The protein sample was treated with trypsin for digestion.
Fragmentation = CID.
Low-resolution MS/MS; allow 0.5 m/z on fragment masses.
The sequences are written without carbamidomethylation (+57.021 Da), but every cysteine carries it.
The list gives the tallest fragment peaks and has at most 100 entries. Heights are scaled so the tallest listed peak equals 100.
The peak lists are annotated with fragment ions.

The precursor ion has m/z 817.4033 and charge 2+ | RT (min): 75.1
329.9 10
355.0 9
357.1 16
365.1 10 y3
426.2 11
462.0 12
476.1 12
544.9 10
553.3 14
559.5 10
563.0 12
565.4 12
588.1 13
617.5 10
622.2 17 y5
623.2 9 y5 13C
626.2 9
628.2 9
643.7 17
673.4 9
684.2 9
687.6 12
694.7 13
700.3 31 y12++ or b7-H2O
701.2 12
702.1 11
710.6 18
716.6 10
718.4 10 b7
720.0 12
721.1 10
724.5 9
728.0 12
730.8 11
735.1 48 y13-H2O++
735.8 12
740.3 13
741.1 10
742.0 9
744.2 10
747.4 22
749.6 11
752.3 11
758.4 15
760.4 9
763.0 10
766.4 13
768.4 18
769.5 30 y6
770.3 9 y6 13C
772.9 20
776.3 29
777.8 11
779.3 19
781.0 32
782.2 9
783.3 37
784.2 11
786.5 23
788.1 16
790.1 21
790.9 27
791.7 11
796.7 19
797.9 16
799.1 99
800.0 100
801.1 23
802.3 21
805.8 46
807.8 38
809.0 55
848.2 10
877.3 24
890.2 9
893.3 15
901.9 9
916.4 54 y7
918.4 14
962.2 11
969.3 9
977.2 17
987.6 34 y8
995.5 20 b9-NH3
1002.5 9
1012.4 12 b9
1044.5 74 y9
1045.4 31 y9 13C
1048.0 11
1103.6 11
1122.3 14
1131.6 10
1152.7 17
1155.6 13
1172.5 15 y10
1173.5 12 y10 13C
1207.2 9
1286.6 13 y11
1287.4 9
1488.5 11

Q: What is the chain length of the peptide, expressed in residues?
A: The peptide has 14 residues.

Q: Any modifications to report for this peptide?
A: None to report.

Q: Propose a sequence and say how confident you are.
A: FSLNQGAFFEQFAK
Confidence: secure, 99%
Close rivals: none

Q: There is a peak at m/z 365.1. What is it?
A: What appears at m/z 365.1 is y3, namely the last 3 residues (FAK), charge 1+.

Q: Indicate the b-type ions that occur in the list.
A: b7 and b9.

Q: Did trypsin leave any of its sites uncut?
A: No site was missed.